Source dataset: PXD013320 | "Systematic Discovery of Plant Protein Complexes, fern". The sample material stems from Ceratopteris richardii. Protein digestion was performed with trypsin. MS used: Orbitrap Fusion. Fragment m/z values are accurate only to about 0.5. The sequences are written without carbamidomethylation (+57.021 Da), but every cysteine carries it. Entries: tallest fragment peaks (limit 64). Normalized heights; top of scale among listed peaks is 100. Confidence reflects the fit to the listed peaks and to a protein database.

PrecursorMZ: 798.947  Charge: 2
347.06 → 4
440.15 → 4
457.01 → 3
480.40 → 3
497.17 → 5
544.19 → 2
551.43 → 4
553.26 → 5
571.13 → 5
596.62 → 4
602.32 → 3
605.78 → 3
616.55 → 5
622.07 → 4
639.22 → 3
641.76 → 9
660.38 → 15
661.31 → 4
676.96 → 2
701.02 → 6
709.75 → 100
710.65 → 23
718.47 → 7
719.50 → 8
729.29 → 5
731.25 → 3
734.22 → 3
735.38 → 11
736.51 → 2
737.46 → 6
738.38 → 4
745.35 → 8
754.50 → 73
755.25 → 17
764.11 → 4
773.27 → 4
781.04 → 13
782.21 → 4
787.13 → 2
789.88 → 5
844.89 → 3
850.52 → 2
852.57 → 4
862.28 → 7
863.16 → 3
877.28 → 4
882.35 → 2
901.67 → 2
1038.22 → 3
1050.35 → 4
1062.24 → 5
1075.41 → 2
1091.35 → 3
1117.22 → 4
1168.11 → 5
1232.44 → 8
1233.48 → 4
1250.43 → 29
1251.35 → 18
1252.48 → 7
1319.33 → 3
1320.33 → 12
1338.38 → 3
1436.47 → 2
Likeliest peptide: ILPGVAALDEATVSVAA
Confidence: 90%
PTMs: none
Elemental formula: C71H121N17O24
Theoretical neutral mass: 1595.8770 Da
Backbone bonds with an ion: 6 of 16
Protein match: Phosphoglycerate kinase (KP509_10G078900, A0A8T2TYZ2)
Position in protein: 485-501
Taxon: Ceratopteris richardii
Stretches of unproven order: I1-V5, A7-L8, E10-A11, T12-V13, S14-A17
Matched peaks:
347.06 → 4 (y4)
440.15 → 4 (?)
457.01 → 3 (?)
480.40 → 3 (b5)
497.17 → 5 (?)
544.19 → 2 (?)
551.43 → 4 (b6)
553.26 → 5 (?)
571.13 → 5 (?)
596.62 → 4 (?)
602.32 → 3 (?)
605.78 → 3 (?)
616.55 → 5 (?)
622.07 → 4 (?)
639.22 → 3 (?)
641.76 → 9 (?)
660.38 → 15 (?)
661.31 → 4 (?)
676.96 → 2 (?)
701.02 → 6 (?)
709.75 → 100 (?)
710.65 → 23 (?)
718.47 → 7 (?)
719.50 → 8 (?)
729.29 → 5 (y8-18)
731.25 → 3 (?)
734.22 → 3 (?)
735.38 → 11 (b8)
736.51 → 2 (b8 isotope)
737.46 → 6 (?)
738.38 → 4 (?)
745.35 → 8 (?)
754.50 → 73 (?)
755.25 → 17 (?)
764.11 → 4 (?)
773.27 → 4 (?)
781.04 → 13 (?)
782.21 → 4 (?)
787.13 → 2 (?)
789.88 → 5 (precursor-18^2)
844.89 → 3 (?)
850.52 → 2 (b9)
852.57 → 4 (?)
862.28 → 7 (y9)
863.16 → 3 (y9 isotope)
877.28 → 4 (?)
882.35 → 2 (?)
901.67 → 2 (?)
1038.22 → 3 (?)
1050.35 → 4 (b11)
1062.24 → 5 (?)
1075.41 → 2 (?)
1091.35 → 3 (?)
1117.22 → 4 (?)
1168.11 → 5 (?)
1232.44 → 8 (b13-18)
1233.48 → 4 (b13-18 isotope)
1250.43 → 29 (b13)
1251.35 → 18 (b13 isotope)
1252.48 → 7 (?)
1319.33 → 3 (?)
1320.33 → 12 (?)
1338.38 → 3 (?)
1436.47 → 2 (?)